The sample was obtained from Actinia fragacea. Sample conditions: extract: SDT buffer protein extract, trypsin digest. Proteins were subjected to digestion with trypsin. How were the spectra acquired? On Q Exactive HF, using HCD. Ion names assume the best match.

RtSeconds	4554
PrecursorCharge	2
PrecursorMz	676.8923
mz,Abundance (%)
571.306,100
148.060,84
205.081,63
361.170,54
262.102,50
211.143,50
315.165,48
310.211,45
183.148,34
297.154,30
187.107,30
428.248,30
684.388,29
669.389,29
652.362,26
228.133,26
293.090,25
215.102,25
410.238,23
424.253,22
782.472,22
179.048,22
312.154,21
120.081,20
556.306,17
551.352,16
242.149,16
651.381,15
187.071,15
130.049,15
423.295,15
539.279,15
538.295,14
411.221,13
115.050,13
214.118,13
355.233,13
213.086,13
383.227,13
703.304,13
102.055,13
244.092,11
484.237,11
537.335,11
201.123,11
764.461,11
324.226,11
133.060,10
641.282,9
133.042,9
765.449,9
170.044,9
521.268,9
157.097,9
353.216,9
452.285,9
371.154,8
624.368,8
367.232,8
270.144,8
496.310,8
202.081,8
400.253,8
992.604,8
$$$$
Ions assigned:
* 571.306 = y6
* 148.060 = y1
* 205.081 = y2
* 361.170 = y4
* 262.102 = y3
* 211.143 = internal-LP
* 315.165 = b3
* 310.211 = internal-PIV
* 183.148 = internal-LP-CO
* 297.154 = b3-H2O
* 428.248 = b4
* 684.388 = y7
* 669.389 = b7
* 652.362 = b7-NH3
* 228.133 = b2
* 410.238 = b4-H2O
* 424.253 = internal-PIVGG
* 782.472 = b8
* 242.149 = internal-IGA
* 651.381 = b7-H2O
* 187.071 = y2-H2O
* 130.049 = y1-H2O
* 423.295 = internal-LPIV
* 411.221 = b4-NH3
* 115.050 = internal-GG
* 214.118 = internal-VGG
* 355.233 = internal-LIGA
* 102.055 = immonium E
* 244.092 = y3-H2O
* 201.123 = internal-SL
* 764.461 = b8-H2O
* 324.226 = internal-LPI
* 765.449 = b8-NH3
* 157.097 = internal-VG
* 367.232 = internal-PIVG
* 202.081 = internal-NS
* 400.253 = a4
* 992.604 = b10
Match: INSLIGALPIVGGE (confident, 99%)
Modified residues: none; Chemical formula: C61H105N15O19; Explained intensity: 73%; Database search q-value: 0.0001; Protein match: Lysosomal aspartic protease-like (LOC116286470, A0A6P8H8V3); Observed mass: 1351.770 Da; Cleavage: one end was not made by the enzyme; Stretches of unproven order: I1-N2, I5-A7, P9-I10